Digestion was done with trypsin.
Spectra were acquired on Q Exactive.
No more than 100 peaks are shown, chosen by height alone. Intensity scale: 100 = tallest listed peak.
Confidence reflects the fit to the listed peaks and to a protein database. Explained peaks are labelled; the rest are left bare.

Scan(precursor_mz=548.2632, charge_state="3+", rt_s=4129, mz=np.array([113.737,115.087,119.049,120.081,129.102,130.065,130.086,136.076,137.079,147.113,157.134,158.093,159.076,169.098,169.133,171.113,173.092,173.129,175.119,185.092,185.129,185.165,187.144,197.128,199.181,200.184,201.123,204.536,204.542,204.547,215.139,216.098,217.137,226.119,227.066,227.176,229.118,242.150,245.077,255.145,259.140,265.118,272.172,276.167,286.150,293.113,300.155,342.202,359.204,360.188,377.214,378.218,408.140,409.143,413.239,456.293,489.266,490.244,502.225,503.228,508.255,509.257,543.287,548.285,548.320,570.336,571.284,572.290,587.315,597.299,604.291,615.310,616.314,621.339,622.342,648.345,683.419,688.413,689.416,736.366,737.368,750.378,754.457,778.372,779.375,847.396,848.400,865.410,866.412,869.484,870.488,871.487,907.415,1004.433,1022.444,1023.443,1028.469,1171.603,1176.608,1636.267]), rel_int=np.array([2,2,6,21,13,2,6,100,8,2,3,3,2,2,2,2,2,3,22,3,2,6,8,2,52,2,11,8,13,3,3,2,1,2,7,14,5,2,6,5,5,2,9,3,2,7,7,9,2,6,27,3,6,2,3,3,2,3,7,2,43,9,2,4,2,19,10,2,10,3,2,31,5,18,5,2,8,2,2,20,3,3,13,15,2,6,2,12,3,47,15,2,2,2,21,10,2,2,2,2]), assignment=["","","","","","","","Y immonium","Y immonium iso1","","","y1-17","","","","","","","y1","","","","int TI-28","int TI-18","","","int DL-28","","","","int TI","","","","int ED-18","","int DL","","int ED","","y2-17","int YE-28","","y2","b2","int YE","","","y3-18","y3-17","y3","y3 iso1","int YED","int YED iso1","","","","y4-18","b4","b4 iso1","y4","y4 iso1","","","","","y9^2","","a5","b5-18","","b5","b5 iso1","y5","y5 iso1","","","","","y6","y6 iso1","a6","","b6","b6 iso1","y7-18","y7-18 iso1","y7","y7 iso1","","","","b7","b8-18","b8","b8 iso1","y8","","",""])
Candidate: ERDTIYEDLMTTR (prob. 99%)
Modified residues: none; Calculated mass: 1641.7668 Da; Explained intensity: 59%; Bond coverage: 10 of 12; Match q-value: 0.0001; Order not fixed by the main ion series: E1-R2, D3-T4